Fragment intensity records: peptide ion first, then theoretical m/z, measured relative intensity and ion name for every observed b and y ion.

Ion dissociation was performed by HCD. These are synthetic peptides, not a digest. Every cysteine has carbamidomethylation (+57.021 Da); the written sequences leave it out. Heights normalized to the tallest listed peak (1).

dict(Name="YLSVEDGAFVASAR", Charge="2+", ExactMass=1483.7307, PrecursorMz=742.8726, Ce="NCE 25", moz=np.array([175.12,246.16,277.15,333.19,364.19,404.23,463.26,503.29,511.75,561.28,592.30,604.80,650.36,661.34,707.32,721.40,764.35,778.42,835.38,893.45,982.45,1022.49,1081.52,1121.56,1152.56,1208.59,1321.67]), intensity=np.array([0.031,0.044,0.603,0.128,0.301,0.263,0.040,0.172,0.043,0.029,0.051,0.082,0.313,0.052,0.059,0.103,0.007,0.382,0.019,0.522,0.017,0.866,0.015,0.268,0.007,1.000,0.023]), ion=["y(1)+","y(2)+","b(2)+","y(3)+","b(3)+","y(4)+","b(4)+","y(5)+","y(10)++","y(11)++","b(5)+","y(12)++","y(6)+","y(13)++","b(6)+","y(7)+","b(7)+","y(8)+","b(8)+","y(9)+","b(9)+","y(10)+","b(10)+","y(11)+","b(11)+","y(12)+","y(13)+"])

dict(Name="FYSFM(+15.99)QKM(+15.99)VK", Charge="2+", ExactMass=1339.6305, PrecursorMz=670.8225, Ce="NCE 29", moz=np.array([147.11,246.18,311.14,393.22,398.17,398.71,472.24,515.76,521.31,597.29,649.37,796.41,943.47,948.43,1030.51,1095.46,1193.57]), intensity=np.array([0.453,0.141,0.631,0.233,0.357,0.162,0.190,0.853,0.112,0.619,0.194,0.239,0.232,0.068,1.000,0.051,0.051]), ion=["y(1)+","y(2)+","b(2)+","y(3)+","b(3)+","y(6)++","y(7)++","y(8)++","y(4)+","y(9)++","y(5)+","y(6)+","y(7)+","b(7)+","y(8)+","b(8)+","y(9)+"])

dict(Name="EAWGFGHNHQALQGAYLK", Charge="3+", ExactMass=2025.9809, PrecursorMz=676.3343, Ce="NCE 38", moz=np.array([147.11,201.09,260.20,423.26,444.19,494.30,518.72,551.32,582.75,679.38,690.36,718.87,792.46,820.92,863.50,991.56]), intensity=np.array([1.000,0.180,0.579,0.402,0.084,0.099,0.104,0.488,0.064,0.282,0.092,0.069,0.272,0.095,0.284,0.063]), ion=["y(1)+","b(2)+","y(2)+","y(3)+","b(4)+","y(4)+","b(9)++","y(5)+","b(10)++","y(6)+","y(12)++","y(13)++","y(7)+","y(15)++","y(8)+","y(9)+"])

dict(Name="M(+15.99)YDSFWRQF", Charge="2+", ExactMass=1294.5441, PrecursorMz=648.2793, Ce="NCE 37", moz=np.array([166.09,294.14,311.11,426.13,450.25,513.16,636.33,783.39,870.43,985.45,1130.47,1148.52]), intensity=np.array([0.222,0.062,0.200,0.131,0.306,0.037,0.569,0.315,1.000,0.814,0.024,0.189]), ion=["y(1)+","y(2)+","b(2)+","b(3)+","y(3)+","b(4)+","y(4)+","y(5)+","y(6)+","y(7)+","b(8)+","y(8)+"])